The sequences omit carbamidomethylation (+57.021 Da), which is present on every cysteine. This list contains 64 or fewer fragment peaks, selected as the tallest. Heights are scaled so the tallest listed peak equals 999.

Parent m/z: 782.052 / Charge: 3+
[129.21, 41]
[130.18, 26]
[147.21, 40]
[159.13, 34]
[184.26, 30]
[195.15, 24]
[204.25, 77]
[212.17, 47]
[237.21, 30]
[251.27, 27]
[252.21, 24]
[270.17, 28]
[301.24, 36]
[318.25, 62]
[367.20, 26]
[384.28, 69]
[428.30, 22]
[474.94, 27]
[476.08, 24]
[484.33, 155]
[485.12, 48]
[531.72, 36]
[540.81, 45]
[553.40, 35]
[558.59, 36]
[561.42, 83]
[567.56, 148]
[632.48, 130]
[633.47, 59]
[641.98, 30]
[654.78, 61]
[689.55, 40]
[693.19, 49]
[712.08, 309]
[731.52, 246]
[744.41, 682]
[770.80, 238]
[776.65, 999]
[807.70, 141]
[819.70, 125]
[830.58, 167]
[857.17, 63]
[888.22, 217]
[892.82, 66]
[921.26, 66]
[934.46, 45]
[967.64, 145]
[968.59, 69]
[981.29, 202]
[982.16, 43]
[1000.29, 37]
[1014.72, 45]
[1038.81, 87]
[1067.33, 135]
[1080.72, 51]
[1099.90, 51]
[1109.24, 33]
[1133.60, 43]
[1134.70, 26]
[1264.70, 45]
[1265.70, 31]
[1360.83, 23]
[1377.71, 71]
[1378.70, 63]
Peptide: NPGDWHNLQAMLHVVAGWNGK
ID confidence: 99%
Elemental formula: C105H154N32O28S
Monoisotopic mass: 2343.1331 Da
Cleavages seen: 19 of 20
Peak identities:
- y_1-H2O, 129.21
- y_1, 147.21
- W immonium, 159.13
- a_2, 184.26
- b_2-NH3, 195.15
- y_2, 204.25
- b_2, 212.17
- b_3-H2O, 251.27
- y_3-NH3, 301.24
- y_3, 318.25
- b_4-NH3, 367.20
- b_4, 384.28
- y_9(2+), 484.33
- b_5-NH3, 553.40
- y_5, 561.42
- b_10(2+), 567.56
- y_6, 632.48
- y_6+i, 633.47
- y_12(2+), 641.98
- b_12(2+), 689.55
- y_19(3+), 712.08
- y_7, 731.52
- y_20(3+), 744.41
- b_14(2+), 807.70
- y_15(2+), 819.70
- y_8, 830.58
- b_15(2+), 857.17
- y_16(2+), 888.22
- b_17(2+), 921.26
- b_8, 934.46
- y_9, 967.64
- y_9+i, 968.59
- y_17(2+), 981.29
- y_18(2+), 1038.81
- y_19(2+), 1067.33
- y_10, 1080.72
- b_10, 1133.60
- b_10+i, 1134.70
- b_11, 1264.70
- b_11+i, 1265.70
- b_12, 1377.71
- b_12+i, 1378.70

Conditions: The sample is from Arabidopsis thaliana. Recorded for this sample: material: seedlings; time: 10 days old. Protease for the digest: trypsin. The instrument used was Orbitrap Fusion. Fragment masses are of low resolution, good to about 0.5 m/z.